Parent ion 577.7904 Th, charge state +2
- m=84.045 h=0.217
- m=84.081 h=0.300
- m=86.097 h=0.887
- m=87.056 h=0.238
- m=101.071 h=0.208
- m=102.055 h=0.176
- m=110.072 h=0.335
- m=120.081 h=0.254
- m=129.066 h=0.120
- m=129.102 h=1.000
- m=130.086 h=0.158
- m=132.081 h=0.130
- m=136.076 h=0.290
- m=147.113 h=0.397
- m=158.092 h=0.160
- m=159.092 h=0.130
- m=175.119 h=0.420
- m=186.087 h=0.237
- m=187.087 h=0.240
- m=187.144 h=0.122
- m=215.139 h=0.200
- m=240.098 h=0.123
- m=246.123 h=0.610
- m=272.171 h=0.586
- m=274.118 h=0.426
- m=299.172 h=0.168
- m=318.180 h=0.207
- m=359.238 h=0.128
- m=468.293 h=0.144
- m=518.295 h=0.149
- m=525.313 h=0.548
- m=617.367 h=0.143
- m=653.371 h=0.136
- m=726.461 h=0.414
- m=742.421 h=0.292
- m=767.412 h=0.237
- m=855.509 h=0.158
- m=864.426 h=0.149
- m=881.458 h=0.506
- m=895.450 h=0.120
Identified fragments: 175.119: y1 +R; 272.171: y2 +P; 468.293: y4 +PV; 525.313: y5 +G; 653.371: y6 +Q; 767.412: y7 +N; 881.458: y8 +N; 274.118: b2 +SW; 158.092: y1-NH3; 864.426: y8-NH3; 246.123: a2; 84.045: immonium Q-NH3; 87.056: immonium N; 101.071: immonium Q; 159.092: immonium W
Sequence: SWNNQGPVPR - almost certain, 99%
Modified residues: none
Chemical formula: C50H75N17O15
Calculated mass: 1153.5629 Da
Explained intensity: 41%
Bonds covered: 7 of 9
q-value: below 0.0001

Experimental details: Taxonomy: Nasonia vitripennis. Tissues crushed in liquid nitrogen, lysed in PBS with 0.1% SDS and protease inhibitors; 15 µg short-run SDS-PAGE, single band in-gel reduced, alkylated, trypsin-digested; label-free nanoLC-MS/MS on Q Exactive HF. Enzymatic digestion was performed using trypsin. Tandem mass spectra were obtained on Q Exactive HF.